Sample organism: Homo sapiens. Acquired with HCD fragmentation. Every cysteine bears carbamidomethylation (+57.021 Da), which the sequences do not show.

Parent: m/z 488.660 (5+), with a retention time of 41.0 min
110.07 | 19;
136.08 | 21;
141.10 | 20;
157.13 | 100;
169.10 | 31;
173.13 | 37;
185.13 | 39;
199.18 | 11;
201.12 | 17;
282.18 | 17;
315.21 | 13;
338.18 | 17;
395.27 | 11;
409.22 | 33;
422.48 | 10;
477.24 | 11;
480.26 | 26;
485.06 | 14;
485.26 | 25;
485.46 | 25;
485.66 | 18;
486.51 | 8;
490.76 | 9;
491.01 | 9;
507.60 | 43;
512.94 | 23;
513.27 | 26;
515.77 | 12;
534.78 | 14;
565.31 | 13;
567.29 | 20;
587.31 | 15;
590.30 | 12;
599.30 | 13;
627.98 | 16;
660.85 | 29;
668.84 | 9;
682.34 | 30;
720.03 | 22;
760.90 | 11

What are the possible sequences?
PAILYNDRSVLENHHLSAAYR - high, 99%

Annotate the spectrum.
m/z 110.07: imm(H)
m/z 136.08: imm(Y)
m/z 141.10: a(2)
m/z 157.13: internal AI-CO
m/z 169.10: b(2)
m/z 173.13: internal LS-CO
m/z 185.13: internal AI
m/z 201.12: internal LS
m/z 282.18: b(3)
m/z 338.18: y(2)
m/z 395.27: b(4)
m/z 409.22: y(3)
m/z 480.26: y(4)
m/z 485.06: precursor-H2O^5
m/z 485.26: precursor-NH3^5
m/z 485.46: precursor-NH3^5 M+1
m/z 485.66: precursor-NH3^5 M+2
m/z 515.77: b(9)++
m/z 534.78: y(9)++
m/z 565.31: b(10)++
m/z 567.29: y(5)
m/z 587.31: b(15)+++
m/z 590.30: y(10)-H2O++
m/z 599.30: y(10)++
m/z 627.98: y(16)+++
m/z 682.34: y(17)+++
m/z 720.03: y(18)+++

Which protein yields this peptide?
Dual specificity calcium/calmodulin-dependent 3',5'-cyclic nucleotide phosphodiesterase 1C (PDE1C, Q14123), residues 287 to 307.

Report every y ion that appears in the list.
y2, y3, y4, y5, y9, y10, y16, y17 and y18.

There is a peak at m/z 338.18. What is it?
The identity of the m/z 338.18 peak is y(2): the last 2 residues (YR), charge 1+.

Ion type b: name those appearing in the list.
b2, b3, b4, b9, b10 and b15.